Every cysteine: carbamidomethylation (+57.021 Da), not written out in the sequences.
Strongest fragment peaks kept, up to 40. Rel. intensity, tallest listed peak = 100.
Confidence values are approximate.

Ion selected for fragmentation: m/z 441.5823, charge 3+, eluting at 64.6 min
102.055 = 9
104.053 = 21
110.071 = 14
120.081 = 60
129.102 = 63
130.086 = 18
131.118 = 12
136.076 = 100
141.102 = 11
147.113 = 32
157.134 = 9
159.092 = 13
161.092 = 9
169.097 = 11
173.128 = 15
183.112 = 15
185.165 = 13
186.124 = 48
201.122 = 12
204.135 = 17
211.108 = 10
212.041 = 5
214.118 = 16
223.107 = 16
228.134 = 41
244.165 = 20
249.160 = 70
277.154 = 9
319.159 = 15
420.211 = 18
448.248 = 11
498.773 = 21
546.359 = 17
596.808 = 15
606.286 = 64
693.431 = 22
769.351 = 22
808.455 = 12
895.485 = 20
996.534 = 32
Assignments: {"imm(F)": 120.081, "y1-H2O": 129.102, "y1-NH3": 130.086, "y1": 147.113, "b2-NH3": 211.108, "b2": 228.134, "y8++": 448.248, "y9++": 498.773, "y5": 546.359, "y11-NH3++": 596.808, "y6": 693.431, "y7": 808.455, "y8": 895.485, "y9": 996.534}
Shortlist:
1) INVTSDFGTLKK, probability 0.99
Mods: none
Elemental formula: C59H99N15O19
Theoretical neutral mass: 1321.7242 Da
Error: +0.7 ppm
Share of listed intensity explained: 39%
Bond coverage: 7 of 11
Protein: Cytosol aminopeptidase domain-containing protein (NEMVEDRAFT_v1g189660, A7SGM8)
Position in protein: 212-223
Neutral mass: 1321.725 Da

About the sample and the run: Organism of origin: Nematostella vectensis. Digestion was done with trypsin. Run on Q Exactive, fragmented with HCD.